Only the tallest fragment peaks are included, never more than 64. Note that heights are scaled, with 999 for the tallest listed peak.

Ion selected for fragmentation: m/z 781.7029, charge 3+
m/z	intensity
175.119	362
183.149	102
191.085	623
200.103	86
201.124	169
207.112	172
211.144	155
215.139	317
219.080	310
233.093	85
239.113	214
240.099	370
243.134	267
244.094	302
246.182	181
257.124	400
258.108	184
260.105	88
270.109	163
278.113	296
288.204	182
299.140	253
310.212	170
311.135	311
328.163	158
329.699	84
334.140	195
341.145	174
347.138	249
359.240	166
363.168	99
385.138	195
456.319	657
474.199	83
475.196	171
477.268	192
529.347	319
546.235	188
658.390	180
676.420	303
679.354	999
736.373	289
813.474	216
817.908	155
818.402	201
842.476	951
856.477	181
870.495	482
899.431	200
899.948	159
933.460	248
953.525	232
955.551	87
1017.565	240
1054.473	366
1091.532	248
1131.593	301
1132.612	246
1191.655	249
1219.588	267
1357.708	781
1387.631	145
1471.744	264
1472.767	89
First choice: SMQQAYYNPENFGHFGLALR (confidence 0.99)
Mods: none; Matched intensity: 50%; Cleavages seen: 15 of 19; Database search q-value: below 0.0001
Matched peaks:
mz,ion
175.119,y1
288.204,y2
359.240,y3
529.347,y5
676.420,y6
813.474,y7
870.495,y8
1017.565,y9
1357.708,y12
679.354,y12^2
1471.744,y13
736.373,y13^2
817.908,y14^2
899.431,y15^2
219.080,b2
347.138,b3
475.196,b4
546.235,b5
191.085,a2
200.103,int. QA
244.094,int. EN
257.124,int. QQ
260.105,int. MQ
278.113,int. YN
328.163,int. QQA
341.145,int. NPE
363.168,int. QAY
818.402,y14^2 13C

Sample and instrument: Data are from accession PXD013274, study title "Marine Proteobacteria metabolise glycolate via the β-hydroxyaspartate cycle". The sample comes from Paracoccus denitrificans PD1222. Recorded for this sample: strain: PD1222; material: cells; time: mid-exponential phase; extract: SDS lysate, tryptic peptides (SP3). Protein cleavage by trypsin. Data were collected on Q Exactive.